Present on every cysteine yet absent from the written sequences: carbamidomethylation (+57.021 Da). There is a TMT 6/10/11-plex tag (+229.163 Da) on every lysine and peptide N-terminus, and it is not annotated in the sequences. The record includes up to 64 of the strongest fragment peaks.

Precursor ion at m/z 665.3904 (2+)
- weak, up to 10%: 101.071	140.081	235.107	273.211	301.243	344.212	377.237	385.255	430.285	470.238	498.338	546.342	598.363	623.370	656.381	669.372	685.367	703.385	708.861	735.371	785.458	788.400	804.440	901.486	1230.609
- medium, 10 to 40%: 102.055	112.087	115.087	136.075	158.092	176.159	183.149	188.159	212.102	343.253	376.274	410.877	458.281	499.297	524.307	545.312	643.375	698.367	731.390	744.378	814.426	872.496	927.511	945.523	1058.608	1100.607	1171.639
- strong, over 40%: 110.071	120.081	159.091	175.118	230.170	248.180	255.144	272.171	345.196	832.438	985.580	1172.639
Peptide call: DLSWTILPR (99%)
Modified residues: only the fixed ones | Chemical formula: C59[13C]4H101N14[15N]O16 | Intensity explained: 53% | Bond coverage: 8 of 8 | Observed mass: 1328.766 Da | Residues the ladder does not order: none
Interpreted peaks: {"y1": 175.118, "y2": 272.171, "y3": 385.255, "y4": 498.338, "y6": 785.458, "y7": 872.496, "y8": 985.580, "b1": 345.196, "b2": 458.281, "b3": 545.312, "b4": 731.390, "b5": 832.438, "b6": 945.523, "b7": 1058.608, "y1-NH3": 158.092, "y2-NH3": 255.144, "b5-H2O": 814.426, "b6-H2O": 927.511, "a2": 430.285, "a5": 804.440, "precursor-H2O^2": 656.381, "Imm-R-NH3": 112.087, "Imm-W": 159.091, "cleaved tag": 230.170}

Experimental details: Species of origin: Nematostella vectensis. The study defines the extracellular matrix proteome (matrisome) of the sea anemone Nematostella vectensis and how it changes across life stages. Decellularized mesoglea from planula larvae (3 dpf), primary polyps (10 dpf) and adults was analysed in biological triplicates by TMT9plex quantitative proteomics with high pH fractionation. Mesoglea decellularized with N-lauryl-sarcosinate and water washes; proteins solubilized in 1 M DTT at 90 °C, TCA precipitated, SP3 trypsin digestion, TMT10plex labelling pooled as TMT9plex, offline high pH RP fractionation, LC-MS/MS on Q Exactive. The sample: material: decellularized mesoglea (extracellular matrix). The digest was prepared with trypsin. Acquisition was done on Q Exactive.